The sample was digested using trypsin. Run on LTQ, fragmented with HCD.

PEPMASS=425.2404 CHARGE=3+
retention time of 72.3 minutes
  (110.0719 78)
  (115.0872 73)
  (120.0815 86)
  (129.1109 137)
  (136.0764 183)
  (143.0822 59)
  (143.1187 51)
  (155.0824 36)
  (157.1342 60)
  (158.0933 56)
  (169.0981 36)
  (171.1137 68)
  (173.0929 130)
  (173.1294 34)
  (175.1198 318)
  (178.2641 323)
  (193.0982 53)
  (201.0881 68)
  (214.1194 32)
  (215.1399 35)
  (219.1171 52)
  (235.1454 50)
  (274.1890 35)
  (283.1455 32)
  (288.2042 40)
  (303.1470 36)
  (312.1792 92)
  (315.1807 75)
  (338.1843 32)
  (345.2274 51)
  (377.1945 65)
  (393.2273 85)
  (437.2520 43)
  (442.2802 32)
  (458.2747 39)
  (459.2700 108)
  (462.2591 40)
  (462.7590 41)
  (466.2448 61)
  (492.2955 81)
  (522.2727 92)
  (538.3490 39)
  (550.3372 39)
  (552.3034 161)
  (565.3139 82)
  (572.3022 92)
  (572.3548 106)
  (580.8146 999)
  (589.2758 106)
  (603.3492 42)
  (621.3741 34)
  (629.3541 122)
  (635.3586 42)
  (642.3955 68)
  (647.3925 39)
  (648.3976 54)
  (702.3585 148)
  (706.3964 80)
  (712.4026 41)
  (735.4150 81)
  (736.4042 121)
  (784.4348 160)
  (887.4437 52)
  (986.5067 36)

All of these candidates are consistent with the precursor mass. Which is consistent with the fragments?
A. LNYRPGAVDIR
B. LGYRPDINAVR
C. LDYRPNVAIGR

B.

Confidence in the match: 99%
Identified fragments:
y1: 175.1198
y2: 274.1890
y3: 345.2274
y4: 459.2700
y5: 572.3548
y7: 784.4348
y9²⁺: 552.3034
y10²⁺: 580.8146
b2: 171.1137
b6: 702.3585
y1-NH3: 158.0933
y8-NH3²⁺: 462.2591
y10-NH3²⁺: 572.3022
a2: 143.1187
int(GYR): 377.1945
Y immonium: 136.0764
y8-NH3²⁺ 13C: 462.7590